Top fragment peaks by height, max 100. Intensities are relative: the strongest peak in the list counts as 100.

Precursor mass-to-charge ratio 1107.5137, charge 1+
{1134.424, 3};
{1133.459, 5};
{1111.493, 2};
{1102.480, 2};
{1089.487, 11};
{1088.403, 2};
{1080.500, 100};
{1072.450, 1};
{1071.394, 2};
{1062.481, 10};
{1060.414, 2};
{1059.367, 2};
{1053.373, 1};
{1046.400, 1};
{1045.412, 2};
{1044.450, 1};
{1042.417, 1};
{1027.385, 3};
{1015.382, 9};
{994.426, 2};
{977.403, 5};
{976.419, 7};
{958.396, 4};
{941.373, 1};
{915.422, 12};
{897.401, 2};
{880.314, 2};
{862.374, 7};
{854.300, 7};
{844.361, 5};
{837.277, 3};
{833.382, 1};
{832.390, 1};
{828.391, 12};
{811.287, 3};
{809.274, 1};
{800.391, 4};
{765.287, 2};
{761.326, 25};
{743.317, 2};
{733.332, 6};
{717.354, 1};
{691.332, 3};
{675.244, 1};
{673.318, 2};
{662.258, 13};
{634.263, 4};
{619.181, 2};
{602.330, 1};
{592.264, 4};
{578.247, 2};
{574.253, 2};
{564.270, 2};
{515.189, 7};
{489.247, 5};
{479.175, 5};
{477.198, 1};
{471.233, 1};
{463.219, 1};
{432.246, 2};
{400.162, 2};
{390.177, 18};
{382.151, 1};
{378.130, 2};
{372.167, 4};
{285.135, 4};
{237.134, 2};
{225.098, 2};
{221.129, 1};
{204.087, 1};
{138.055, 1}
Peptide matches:
#1 HFDDFVTNL, 99%
Modified residues: none; Calculated monoisotopic mass: 1106.5033 Da; Precursor error: +2.8 ppm; Matched intensity: 25%; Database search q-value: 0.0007; Source protein: Sterol O-acyltransferase 1 (SOAT1, P35610); Location: 72-80; Observed mass: 1106.506 Da; Order taken from the database: H1-F2
Matched peaks:
* 285.135 = b(2)
* 372.167 = a(3)
* 378.130 = internal-FDD
* 400.162 = b(3)
* 463.219 = internal-DFVT
* 477.198 = internal-DDFV
* 515.189 = b(4)
* 634.263 = a(5)
* 662.258 = b(5)
* 691.332 = y(6)-NH3
* 733.332 = a(6)
* 743.317 = b(6)-H2O
* 761.326 = b(6)
* 844.361 = b(7)-H2O
* 862.374 = b(7)
* 976.419 = b(8)

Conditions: Species of origin: Homo sapiens. No protease was added before measurement. Data acquired on Q Exactive.